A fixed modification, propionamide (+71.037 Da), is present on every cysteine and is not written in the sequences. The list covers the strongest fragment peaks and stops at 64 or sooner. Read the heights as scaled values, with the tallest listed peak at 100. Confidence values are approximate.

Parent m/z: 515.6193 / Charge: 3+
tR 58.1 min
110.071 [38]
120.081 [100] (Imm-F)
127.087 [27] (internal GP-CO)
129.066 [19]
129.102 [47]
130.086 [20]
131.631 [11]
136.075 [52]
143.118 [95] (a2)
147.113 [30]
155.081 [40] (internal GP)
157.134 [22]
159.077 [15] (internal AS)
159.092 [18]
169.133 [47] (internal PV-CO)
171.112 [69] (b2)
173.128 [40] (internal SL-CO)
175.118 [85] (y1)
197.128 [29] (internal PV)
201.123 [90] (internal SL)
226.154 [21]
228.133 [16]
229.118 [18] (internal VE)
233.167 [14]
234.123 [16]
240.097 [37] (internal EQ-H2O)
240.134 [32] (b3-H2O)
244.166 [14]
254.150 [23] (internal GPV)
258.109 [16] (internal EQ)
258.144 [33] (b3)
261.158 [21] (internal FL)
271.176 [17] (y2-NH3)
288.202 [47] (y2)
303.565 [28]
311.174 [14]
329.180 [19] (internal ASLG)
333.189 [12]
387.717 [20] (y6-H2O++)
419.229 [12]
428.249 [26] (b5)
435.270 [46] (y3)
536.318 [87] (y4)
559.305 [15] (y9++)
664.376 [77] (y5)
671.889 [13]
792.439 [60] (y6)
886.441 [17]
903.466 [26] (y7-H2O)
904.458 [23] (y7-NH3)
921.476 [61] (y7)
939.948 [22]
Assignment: VASLGPVEQQTFLR
Certainty: very high, 99%
Modifications: none
Formula: C69H113N19O21
Theoretical neutral mass: 1543.8358 Da
Share of listed intensity explained: 75%
Bonds covered: 10 of 13
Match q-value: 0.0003
Protein match: Protein arginine methyltransferase NDUFAF7, mitochondrial (NDUFAF7, Q2KHV5)
Species: Bos taurus
Order not fixed by the main ion series: V1-A2, L4-G5, P6-V7

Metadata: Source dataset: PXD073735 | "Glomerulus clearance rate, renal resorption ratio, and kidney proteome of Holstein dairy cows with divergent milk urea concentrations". Sample organism: Bos taurus. Sample details: strain: German Holstein; material: kidney cortex and medulla; medium: total mixed ration, 15% crude protein. The enzyme used for digestion was trypsin. Data were collected on Q Exactive HF.